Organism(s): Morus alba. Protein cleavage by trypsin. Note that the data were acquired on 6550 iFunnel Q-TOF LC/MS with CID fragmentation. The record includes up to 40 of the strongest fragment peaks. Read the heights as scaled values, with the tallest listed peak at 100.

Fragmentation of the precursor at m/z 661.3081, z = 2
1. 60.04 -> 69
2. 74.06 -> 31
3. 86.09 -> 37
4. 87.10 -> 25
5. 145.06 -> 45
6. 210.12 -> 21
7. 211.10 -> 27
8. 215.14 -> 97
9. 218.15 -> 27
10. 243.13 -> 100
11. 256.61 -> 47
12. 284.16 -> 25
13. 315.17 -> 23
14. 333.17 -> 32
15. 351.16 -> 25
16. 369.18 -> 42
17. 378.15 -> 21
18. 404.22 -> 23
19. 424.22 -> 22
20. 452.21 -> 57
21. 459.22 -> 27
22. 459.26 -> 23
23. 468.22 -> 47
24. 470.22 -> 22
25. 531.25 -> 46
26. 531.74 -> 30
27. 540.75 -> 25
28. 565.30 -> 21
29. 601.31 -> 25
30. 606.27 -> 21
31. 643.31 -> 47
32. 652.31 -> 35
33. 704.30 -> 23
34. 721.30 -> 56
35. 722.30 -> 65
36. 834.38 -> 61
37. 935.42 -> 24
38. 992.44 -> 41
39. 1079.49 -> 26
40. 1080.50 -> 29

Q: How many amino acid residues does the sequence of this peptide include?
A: Its length is 13 residues.

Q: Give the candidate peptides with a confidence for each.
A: ELSGTLDSDADAK
Posterior probability: 0.99
Not ruled out: -

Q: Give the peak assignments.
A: {"243.13": "b2", "215.14": "a2", "834.38": "y8", "721.30": "y7", "468.22": "y9²⁺", "145.06": "int(SG)", "369.18": "b4-H2O", "992.44": "y10", "86.09": "imm L/I", "652.31": "parent-H2O²⁺", "333.17": "y3", "74.06": "imm T", "531.74": "y11-NH3²⁺", "1080.50": "y11 iso1", "218.15": "y2", "459.22": "y9-H2O²⁺", "1079.49": "y11", "935.42": "y9", "404.22": "y4", "315.17": "y3-H2O", "470.22": "b5-H2O", "606.27": "y6"}

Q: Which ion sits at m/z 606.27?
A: Peak m/z 606.27 -> y6: the last 6 residues (SDADAK), charge 1+.

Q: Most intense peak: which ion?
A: The ion at m/z 243.13 is b2, corresponding to the first 2 residues (EL), charge 1+.